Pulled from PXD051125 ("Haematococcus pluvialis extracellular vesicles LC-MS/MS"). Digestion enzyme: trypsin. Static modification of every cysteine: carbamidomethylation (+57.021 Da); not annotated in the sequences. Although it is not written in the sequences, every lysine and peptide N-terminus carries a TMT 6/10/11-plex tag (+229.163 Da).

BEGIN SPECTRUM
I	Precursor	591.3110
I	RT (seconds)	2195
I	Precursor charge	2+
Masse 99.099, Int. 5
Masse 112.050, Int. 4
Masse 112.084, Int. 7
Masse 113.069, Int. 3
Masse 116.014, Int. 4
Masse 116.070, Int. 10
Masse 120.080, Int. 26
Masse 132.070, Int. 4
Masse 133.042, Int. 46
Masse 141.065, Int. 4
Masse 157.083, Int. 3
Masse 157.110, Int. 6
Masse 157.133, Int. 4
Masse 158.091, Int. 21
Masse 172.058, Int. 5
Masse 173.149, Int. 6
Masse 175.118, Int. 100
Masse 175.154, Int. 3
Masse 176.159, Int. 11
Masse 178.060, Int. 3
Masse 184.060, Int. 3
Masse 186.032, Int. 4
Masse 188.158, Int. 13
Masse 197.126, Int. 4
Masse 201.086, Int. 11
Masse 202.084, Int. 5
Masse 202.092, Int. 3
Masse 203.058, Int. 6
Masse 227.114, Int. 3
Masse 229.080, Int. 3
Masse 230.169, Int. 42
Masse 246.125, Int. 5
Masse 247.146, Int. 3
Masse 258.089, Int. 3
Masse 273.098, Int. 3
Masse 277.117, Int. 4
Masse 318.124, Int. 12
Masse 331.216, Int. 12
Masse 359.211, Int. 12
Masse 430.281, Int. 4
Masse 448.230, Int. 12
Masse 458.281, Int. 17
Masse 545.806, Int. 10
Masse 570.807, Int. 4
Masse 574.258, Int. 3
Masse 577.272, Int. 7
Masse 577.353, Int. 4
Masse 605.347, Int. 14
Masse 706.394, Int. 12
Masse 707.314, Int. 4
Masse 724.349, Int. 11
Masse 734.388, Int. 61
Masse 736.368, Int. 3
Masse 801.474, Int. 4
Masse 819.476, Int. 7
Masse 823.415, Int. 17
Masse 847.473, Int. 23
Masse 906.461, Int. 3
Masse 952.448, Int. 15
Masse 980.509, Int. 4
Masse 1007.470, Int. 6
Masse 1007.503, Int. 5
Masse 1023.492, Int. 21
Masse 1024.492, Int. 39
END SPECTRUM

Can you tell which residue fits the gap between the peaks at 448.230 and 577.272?
The separation is 129.042, consistent with glutamate (E) at residue mass 129.043.

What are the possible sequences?
EVFELCR
Reliability: near certain, 99%
Other possibilities: none

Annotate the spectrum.
175.118 y1 | 448.230 y3 | 577.272 y4 | 823.415 y6 | 359.211 b1 | 458.281 b2 | 605.347 b3 | 734.388 b4 | 847.473 b5 | 1007.503 b6 | 158.091 y1-NH3 | 318.124 y2-NH3 | 707.314 y5-NH3 | 331.216 a1 | 430.281 a2 | 577.353 a3 | 706.394 a4 | 819.476 a5 | 277.117 int FE | 120.080 F immonium | 133.042 C(cam) immonium | 230.169 tag ion